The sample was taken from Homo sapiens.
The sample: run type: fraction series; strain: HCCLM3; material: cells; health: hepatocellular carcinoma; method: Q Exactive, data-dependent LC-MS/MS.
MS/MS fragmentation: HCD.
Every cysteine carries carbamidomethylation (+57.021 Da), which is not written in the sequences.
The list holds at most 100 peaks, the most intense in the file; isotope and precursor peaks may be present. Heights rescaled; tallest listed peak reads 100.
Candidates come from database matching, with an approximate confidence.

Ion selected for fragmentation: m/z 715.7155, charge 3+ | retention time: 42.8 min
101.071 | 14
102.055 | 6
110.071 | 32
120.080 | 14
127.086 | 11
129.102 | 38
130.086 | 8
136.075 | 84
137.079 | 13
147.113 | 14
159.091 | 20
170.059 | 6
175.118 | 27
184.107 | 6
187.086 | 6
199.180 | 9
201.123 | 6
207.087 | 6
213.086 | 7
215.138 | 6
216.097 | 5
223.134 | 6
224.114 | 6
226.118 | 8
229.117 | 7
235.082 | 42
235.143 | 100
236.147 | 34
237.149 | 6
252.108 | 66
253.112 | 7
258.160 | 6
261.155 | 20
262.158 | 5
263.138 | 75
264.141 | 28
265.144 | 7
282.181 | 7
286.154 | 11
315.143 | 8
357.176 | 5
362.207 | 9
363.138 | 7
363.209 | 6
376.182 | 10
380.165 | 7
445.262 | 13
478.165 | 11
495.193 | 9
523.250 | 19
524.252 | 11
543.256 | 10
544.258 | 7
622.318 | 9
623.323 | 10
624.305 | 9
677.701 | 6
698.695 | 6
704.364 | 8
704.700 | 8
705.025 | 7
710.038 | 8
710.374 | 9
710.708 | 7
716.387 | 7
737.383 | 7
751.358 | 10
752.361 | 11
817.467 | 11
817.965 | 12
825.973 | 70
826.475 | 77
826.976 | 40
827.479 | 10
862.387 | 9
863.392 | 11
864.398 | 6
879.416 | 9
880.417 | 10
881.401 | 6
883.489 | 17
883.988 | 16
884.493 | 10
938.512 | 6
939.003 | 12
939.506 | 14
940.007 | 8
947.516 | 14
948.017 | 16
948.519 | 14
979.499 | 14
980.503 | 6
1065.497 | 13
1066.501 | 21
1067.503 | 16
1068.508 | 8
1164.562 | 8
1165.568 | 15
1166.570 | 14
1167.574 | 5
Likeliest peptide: NHQDPLAVAYHLIIDNRR (0.90)
Mods: none
Elemental formula: C94H149N31O27
Theoretical neutral mass: 2144.1239 Da
Mass error: +0.4 ppm
Protein: 5'-AMP-activated protein kinase catalytic subunit alpha-1 (PRKAA1, Q13131)
Species: Homo sapiens
Measured neutral mass: 2144.125 Da
Order not fixed by the main ion series: P5-D15, N16-R17
Fragment ions: [(175.118, "y1 +R"), (445.262, "y3 +NR"), (223.134, "y3++"), (825.973, "y14++"), (883.489, "y15++ +D"), (947.516, "y16++ +Q"), (677.701, "y17+++ +H"), (252.108, "b2 +NH"), (380.165, "b3 +Q"), (495.193, "b4 +D"), (543.256, "y4-NH3"), (817.467, "y14-NH3++"), (938.512, "y16-H2O++"), (939.003, "y16-NH3++"), (235.082, "b2-NH3"), (363.138, "b3-NH3"), (478.165, "b4-NH3"), (224.114, "a2"), (710.038, "precursor-NH3+++"), (282.181, "internal PLA"), (101.071, "immonium Q"), (110.071, "immonium H"), (136.075, "immonium Y"), (137.079, "immonium Y isotope"), (253.112, "b2 isotope"), (544.258, "y4-NH3 isotope"), (710.374, "precursor-NH3+++ isotope"), (710.708, "precursor-NH3+++ 2nd isotope"), (817.965, "y14-NH3++ isotope"), (826.475, "y14++ isotope"), (826.976, "y14++ 2nd isotope"), (827.479, "y14++ 3rd isotope"), (883.988, "y15++ isotope"), (884.493, "y15++ 2nd isotope"), (939.506, "y16-NH3++ isotope"), (940.007, "y16-NH3++ 2nd isotope"), (948.017, "y16++ isotope"), (948.519, "y16++ 2nd isotope")]